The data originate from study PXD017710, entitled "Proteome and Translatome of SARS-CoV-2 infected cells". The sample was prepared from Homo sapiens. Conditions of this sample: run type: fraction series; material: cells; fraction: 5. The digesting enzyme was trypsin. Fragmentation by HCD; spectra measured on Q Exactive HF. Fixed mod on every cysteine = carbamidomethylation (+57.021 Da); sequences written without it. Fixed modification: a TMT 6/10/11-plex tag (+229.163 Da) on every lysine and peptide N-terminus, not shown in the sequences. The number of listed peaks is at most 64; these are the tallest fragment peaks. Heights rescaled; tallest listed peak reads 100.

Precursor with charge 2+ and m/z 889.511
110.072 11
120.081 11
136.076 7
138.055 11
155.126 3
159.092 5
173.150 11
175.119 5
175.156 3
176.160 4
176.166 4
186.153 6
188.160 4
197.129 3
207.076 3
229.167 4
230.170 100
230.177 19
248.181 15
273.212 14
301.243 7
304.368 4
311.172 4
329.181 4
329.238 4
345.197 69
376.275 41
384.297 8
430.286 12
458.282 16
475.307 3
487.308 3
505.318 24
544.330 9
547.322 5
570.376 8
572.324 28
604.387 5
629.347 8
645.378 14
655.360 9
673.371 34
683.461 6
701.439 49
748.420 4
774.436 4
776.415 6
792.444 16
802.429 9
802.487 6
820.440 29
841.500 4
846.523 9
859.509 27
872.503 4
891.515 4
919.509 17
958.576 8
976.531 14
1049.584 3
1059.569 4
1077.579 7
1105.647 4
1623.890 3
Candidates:
1) DINTFVGTPVEK (0.99)
Modifications: only the fixed ones | Molecular formula: C75[13C]8H134N16[15N]2O24 | Calculated monoisotopic mass: 1777.0027 Da | Matched intensity: 74% | Bonds covered: 11 of 11 | Protein: Proliferation marker protein Ki-67 (MKI67, P46013) | Protein positions: 1916-1927 | Taxon: Homo sapiens | Neutral mass: 1777.007 Da
Fragment matches: 376.275 = y1 | 505.318 = y2 | 604.387 = y3 | 701.439 = y4 | 802.487 = y5 | 859.509 = y6 | 958.576 = y7 | 1105.647 = y8 | 345.197 = b1 | 458.282 = b2 | 572.324 = b3 | 673.371 = b4 | 820.440 = b5 | 919.509 = b6 | 976.531 = b7 | 1077.579 = b8 | 487.308 = y2-H2O | 841.500 = y6-H2O | 655.360 = b4-H2O | 802.429 = b5-H2O | 1059.569 = b8-H2O | 430.286 = a2 | 544.330 = a3 | 645.378 = a4 | 792.444 = a5 | 891.515 = a6 | 1049.584 = a8 | 197.129 = int(PV) | 311.172 = int(INT-H2O) | 329.181 = int(INT) | 120.081 = immonium F | 230.170 = tag ion